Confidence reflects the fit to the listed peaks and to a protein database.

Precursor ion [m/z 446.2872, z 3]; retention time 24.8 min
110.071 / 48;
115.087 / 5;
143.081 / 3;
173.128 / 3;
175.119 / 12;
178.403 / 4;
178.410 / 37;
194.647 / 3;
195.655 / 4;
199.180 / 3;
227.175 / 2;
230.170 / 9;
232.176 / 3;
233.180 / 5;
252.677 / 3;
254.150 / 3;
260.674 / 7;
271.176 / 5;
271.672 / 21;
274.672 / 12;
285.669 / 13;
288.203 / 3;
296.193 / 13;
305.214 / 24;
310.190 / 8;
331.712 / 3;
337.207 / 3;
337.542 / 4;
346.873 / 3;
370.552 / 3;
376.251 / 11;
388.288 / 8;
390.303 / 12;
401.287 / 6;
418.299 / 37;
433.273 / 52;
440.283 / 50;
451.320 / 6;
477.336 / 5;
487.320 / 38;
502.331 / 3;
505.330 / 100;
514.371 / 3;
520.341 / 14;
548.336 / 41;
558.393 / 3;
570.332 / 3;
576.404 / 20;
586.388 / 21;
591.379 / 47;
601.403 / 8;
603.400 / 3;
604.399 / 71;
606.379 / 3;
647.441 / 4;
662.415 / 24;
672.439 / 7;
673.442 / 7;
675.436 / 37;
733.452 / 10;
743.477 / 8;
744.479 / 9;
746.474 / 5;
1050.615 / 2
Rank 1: (tmtpro)-ISVAAAS(-h2o)K(tmtpro)
Estimated confidence: 90%
Other candidates: none in contention
Molecular formula: C48[13C]14H107N11[15N]4O16
Calculated monoisotopic mass: 1335.8371 Da
Precursor mass error: +2.0 ppm
Explained intensity: 59%
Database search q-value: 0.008
From protein: Proteasome subunit beta type-5 (PSMB5, P28074)
Protein positions: 133-140
Observed mass: 1335.840 Da
Order not fixed by the main ion series: none
Annotated peaks: 115.09 internal-AA-28, 143.08 internal-AA, 260.67 y2^2, 296.19 y3^2, 305.21 intact tag, 331.71 y4^2, 390.30 a1, 418.30 b1, 440.28 parent-18^3, 451.32 y1, 477.34 a2, 487.32 b2-18, 502.33 y2-18, 505.33 b2, 520.34 y2, 576.40 a3, 586.39 b3-18, 591.38 y3, 604.40 b3, 647.44 a4, 662.42 y4, 675.44 b4, 733.45 y5, 746.47 b5

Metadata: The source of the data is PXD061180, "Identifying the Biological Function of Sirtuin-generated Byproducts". The sample comes from Homo sapiens. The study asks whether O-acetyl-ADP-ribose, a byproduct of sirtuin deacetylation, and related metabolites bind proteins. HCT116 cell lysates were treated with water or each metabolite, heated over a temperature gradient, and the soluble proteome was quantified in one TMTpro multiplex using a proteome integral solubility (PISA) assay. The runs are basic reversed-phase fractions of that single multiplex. Sample details: strain: HCT116; material: cell lysate; extract: soluble fraction after 48-58 °C heat gradient; multiplexed treatments: water control, O-acetyl-ADP-ribose, ADP-ribose, nicotinamide, NAD, AMP (1 mM each). Protease for the digest: trypsin. Spectra were recorded on Orbitrap Fusion Lumos using HCD fragmentation.